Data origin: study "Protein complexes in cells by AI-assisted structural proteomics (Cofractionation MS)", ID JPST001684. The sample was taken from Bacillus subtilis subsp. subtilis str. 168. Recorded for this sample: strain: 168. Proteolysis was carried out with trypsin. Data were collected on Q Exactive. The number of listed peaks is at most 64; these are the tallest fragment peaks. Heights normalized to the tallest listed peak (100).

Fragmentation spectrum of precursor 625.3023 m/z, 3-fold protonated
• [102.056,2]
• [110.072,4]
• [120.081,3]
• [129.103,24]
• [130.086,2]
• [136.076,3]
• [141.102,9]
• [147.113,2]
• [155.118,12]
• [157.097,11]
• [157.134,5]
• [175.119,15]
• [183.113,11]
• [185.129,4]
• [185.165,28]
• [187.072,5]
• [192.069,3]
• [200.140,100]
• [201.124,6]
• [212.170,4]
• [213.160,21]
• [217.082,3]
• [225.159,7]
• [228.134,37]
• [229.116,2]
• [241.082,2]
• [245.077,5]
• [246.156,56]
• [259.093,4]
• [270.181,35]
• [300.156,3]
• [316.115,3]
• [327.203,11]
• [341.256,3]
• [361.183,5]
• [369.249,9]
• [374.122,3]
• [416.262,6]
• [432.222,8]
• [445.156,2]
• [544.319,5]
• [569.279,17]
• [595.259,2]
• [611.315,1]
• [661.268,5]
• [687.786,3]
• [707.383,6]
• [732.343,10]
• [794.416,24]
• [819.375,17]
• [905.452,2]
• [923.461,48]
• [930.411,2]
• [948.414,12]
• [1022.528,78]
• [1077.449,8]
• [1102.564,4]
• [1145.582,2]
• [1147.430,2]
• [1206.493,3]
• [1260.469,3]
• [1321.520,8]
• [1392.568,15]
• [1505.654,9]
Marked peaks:
y1 175.119
y2 246.156
y3 361.183
y4 432.222
y5 569.279
y6 732.343
y7 819.375
y8 948.414
y10 1206.493
y11 1321.520
y11^2 661.268
y12 1392.568
y13 1505.654
b2 157.097
b3 270.181
b4 369.249
y8-H2O 930.411
y12-H2O^2 687.786
a2 129.103
a4 341.256
internal-LAD 300.156
internal-ADE 316.115
internal-DEE 374.122
internal-ADEE 445.156
imm(E) 102.056
imm(H) 110.072
imm(Y) 136.076
Best candidate: GVIVLADEEESYHADAR (99%)
Chemical formula: C80H124N22O30
Precursor error: -0.2 ppm
Intensity explained: 38%
From protein: Surfactin synthase subunit 1 (srfAA, P27206)
Precursor neutral mass: 1872.885 Da